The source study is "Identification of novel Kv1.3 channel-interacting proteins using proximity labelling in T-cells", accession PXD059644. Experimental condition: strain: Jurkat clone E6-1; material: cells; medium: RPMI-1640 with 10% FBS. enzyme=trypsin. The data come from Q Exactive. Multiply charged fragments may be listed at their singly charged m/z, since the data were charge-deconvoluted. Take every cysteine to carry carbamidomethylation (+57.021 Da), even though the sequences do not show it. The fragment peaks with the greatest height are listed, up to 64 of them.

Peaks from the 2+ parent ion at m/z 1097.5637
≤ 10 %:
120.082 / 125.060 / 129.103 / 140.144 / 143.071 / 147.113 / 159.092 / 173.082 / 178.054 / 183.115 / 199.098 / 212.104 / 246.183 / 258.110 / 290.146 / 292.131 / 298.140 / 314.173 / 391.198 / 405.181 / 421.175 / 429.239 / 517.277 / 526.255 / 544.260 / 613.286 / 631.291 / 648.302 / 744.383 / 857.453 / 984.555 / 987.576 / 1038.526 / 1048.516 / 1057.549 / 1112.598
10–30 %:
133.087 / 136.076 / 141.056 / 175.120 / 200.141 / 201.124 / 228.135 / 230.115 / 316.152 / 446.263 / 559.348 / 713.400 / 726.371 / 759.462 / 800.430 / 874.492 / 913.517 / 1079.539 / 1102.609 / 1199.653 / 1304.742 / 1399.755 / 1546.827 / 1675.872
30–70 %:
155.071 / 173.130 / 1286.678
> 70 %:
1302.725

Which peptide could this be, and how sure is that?
NIYQEFLSSQALSPVNIDR (confidence 99%)

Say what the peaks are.
immonium F 120.082 | immonium Y 136.076 | y1 175.120 | a2 200.141 | b2 228.135 | y2 290.146 | b3 391.198 | internal QEF 405.181 | internal YQE 421.175 | y4 517.277 | b5 648.302 | y6 713.400 | y7 800.430 | y8 913.517 | y9 984.555 | y10 1112.598 | y11 1199.653 | y12 1286.678 | y13 1399.755 | y14 1546.827 | y15 1675.872

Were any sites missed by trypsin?
The peptide contains none.

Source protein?
Regulator of G-protein signaling 14 (RGS14, O43566), residues 120 to 138.

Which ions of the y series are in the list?
y1, y2, y4, y6, y7, y8, y9, y10, y11, y12, y13, y14 and y15.

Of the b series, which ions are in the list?
b2, b3 and b5.